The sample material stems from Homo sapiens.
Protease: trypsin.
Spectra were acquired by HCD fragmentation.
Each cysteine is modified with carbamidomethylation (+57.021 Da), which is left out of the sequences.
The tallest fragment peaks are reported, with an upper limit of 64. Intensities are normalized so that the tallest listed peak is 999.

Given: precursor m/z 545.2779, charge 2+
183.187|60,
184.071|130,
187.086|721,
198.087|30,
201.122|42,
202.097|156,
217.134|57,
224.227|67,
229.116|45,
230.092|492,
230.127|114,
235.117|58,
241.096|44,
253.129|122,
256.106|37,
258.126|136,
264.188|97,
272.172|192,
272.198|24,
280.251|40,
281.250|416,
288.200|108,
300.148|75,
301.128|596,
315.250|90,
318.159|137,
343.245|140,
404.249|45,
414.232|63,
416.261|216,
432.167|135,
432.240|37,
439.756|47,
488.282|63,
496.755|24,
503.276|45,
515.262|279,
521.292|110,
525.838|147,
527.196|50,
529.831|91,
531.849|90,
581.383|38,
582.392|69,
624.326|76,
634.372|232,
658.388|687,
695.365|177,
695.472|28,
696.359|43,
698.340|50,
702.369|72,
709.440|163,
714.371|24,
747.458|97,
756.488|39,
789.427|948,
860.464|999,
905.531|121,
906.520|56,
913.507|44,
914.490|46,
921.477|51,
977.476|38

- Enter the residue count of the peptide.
  8 residues.

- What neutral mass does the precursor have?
  1088.541 Da = 2 × (m/z − 1.00728).

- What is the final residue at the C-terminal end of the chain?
  Arginine, written R.

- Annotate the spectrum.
  202.097 -> a1; 230.092 -> b1; 288.200 -> y2; 301.128 -> b2; 416.261 -> y3; 432.167 -> b3; 658.388 -> y5; 789.427 -> y6; 860.464 -> y7

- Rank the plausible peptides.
  (carb)-WAMLEQIR (prob. 0.95)